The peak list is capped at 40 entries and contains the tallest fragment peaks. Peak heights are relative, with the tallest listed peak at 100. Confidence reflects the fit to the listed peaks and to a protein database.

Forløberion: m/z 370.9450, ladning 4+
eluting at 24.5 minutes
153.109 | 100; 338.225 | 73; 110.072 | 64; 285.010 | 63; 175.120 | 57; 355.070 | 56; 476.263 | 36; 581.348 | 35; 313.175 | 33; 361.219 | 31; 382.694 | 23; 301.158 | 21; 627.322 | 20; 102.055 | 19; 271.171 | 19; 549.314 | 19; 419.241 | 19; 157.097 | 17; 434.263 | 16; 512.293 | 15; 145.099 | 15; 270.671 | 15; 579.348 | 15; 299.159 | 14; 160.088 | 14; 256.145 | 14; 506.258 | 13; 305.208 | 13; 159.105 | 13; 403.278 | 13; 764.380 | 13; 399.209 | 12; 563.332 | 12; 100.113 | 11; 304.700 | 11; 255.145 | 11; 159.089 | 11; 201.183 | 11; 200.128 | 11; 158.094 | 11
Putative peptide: [iTRAQ8plex]-EPWHDIHSR
Reliability: high
Chemical formula: C59[13C]7H97N20[15N]O18; Mass error: -1.1 ppm; Explained intensity: 27%; Measured neutral mass: 1479.751 Da; Order not shown by the fragments: P2-W3, H7-S8
Ion assignments:
153.109 | 100 <?>; 338.225 | 73 <?>; 110.072 | 64 <imm(H)>; 285.010 | 63 <?>; 175.120 | 57 <y1>; 355.070 | 56 <?>; 476.263 | 36 <?>; 581.348 | 35 <?>; 313.175 | 33 <?>; 361.219 | 31 <?>; 382.694 | 23 <y6(2+)>; 301.158 | 21 <?>; 627.322 | 20 <y5>; 102.055 | 19 <imm(E)>; 271.171 | 19 <?>; 549.314 | 19 <?>; 419.241 | 19 <?>; 157.097 | 17 <?>; 434.263 | 16 <b1>; 512.293 | 15 <y4>; 145.099 | 15 <?>; 270.671 | 15 <?>; 579.348 | 15 <?>; 299.159 | 14 <?>; 160.088 | 14 <?>; 256.145 | 14 <?>; 506.258 | 13 <?>; 305.208 | 13 <?>; 159.105 | 13 <?>; 403.278 | 13 <?>; 764.380 | 13 <y6>; 399.209 | 12 <y3>; 563.332 | 12 <?>; 100.113 | 11 <?>; 304.700 | 11 <?>; 255.145 | 11 <?>; 159.089 | 11 <imm(W)>; 201.183 | 11 <?>; 200.128 | 11 <?>; 158.094 | 11 <y1-17>

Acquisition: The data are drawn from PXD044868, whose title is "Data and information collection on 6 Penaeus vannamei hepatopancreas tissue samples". The sample derives from Penaeus vannamei. The sample: material: hepatopancreas; treatment: white spot syndrome virus infection; time: 12 h post infection. The digestion used trypsin. Acquisition instrument: Q Exactive HF.